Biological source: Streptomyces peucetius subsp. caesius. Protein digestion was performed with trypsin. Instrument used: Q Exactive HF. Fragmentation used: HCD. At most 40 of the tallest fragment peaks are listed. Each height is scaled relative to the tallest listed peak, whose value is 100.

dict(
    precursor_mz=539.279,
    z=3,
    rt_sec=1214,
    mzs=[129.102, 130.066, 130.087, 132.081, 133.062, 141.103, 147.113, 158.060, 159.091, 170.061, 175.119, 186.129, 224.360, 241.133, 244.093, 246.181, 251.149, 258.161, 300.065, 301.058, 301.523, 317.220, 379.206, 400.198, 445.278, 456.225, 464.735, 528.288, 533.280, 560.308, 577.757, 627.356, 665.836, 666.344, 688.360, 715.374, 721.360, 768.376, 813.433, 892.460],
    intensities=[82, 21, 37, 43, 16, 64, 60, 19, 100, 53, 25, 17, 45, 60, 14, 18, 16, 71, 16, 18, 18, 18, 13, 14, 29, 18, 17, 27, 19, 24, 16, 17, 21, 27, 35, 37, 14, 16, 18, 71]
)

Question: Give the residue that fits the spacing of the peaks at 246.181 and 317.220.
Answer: The two peaks differ by 71.039; this matches alanine (A), residue mass 71.037.

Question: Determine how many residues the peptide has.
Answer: 16 residues in total.

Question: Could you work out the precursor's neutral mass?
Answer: (m/z − 1.00728) × 3 = 1614.815 Da.

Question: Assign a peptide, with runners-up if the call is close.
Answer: WVGRGEKN[Deamidated]GADGAAVK, 95%

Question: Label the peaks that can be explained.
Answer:
147.113 y1+
246.181 y2+
317.220 y3+
445.278 y5+
560.308 y6+
688.360 y8+
665.836 y14++
715.374 y15++
813.433 b7+
464.735 b8++
129.102 y1-H2O+
130.087 y1-NH3+
241.133 b4-H2O++
456.225 b8-NH3++
577.757 b11-NH3++
258.161 a2+
533.280 prec-H2O+++
244.093 internal N[Deamidated]GA
159.091 Imm-W

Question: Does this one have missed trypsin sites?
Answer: 2, located after R4 and K7.

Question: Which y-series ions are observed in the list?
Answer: y1, y2, y3, y5, y6, y8, y14 and y15.